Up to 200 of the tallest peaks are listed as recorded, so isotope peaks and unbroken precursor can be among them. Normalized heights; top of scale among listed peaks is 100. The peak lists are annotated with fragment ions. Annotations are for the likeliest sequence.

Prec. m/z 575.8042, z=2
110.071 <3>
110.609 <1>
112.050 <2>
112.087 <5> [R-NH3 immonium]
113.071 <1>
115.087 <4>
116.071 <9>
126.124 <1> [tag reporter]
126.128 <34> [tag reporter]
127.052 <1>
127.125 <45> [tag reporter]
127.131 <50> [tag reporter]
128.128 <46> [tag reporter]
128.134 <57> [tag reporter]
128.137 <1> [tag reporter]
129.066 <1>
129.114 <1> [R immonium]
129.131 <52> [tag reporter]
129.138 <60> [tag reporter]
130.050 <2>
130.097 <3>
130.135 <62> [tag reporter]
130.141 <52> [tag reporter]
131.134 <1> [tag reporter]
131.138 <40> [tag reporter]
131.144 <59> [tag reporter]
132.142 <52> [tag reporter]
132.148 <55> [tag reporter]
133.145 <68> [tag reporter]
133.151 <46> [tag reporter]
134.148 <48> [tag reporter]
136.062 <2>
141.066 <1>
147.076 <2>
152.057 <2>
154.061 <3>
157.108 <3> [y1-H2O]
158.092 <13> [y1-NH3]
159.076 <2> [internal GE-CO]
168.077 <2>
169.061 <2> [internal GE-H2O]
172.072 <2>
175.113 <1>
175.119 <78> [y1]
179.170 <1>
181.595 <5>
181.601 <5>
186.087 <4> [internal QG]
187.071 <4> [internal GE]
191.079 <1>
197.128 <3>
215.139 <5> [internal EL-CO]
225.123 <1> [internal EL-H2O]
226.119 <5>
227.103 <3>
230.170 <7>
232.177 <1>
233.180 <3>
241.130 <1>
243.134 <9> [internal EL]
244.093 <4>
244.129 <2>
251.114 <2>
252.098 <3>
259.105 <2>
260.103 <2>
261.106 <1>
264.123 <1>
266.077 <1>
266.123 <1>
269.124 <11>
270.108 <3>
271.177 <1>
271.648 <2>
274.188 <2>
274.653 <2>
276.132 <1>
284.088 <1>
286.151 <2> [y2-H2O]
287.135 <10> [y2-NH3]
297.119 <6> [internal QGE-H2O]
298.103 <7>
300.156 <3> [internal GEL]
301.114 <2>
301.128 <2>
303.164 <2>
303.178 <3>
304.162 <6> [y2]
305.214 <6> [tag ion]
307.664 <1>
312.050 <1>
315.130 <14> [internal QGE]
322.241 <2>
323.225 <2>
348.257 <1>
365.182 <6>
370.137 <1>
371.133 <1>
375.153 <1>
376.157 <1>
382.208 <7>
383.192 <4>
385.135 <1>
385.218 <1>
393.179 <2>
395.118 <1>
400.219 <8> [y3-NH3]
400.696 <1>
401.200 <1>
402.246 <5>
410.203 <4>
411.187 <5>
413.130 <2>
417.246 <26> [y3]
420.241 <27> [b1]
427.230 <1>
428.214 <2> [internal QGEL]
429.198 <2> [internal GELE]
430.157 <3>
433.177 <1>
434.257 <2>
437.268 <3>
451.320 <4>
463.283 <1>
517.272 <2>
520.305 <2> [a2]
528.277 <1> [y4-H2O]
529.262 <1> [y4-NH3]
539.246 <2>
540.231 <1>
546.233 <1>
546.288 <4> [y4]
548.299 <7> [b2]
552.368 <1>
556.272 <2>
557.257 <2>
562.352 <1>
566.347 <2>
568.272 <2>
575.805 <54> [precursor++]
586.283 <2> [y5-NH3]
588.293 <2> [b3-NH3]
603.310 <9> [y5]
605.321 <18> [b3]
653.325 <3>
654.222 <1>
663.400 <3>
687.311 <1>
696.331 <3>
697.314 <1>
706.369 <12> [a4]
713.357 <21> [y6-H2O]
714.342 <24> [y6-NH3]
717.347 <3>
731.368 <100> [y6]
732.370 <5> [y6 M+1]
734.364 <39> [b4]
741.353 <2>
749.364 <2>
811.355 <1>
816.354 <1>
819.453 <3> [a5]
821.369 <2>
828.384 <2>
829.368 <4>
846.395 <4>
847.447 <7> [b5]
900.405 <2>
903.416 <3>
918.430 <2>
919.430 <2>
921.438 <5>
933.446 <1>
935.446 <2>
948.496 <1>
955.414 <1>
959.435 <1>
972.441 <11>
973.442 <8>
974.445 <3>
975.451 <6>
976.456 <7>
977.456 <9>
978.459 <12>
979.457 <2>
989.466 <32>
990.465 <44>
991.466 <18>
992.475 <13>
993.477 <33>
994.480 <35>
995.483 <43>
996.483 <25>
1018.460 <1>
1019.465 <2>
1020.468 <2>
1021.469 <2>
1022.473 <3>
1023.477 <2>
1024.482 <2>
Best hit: [TMTpro]-DQGELER (almost certain)
Modifications: a TMTpro tag on the N-terminus
Elemental formula: C41[13C]7H80N12[15N]2O18
Intensity explained: 70%
Bonds covered: 6 of 6
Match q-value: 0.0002
Residues whose order the peaks leave open: none

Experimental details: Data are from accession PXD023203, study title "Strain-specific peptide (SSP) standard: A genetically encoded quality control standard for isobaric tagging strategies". In terms of species, the sample is from Mus musculus. Peptides were produced with trypsin as the protease. Recorded with HCD fragmentation (instrument: Orbitrap Eclipse).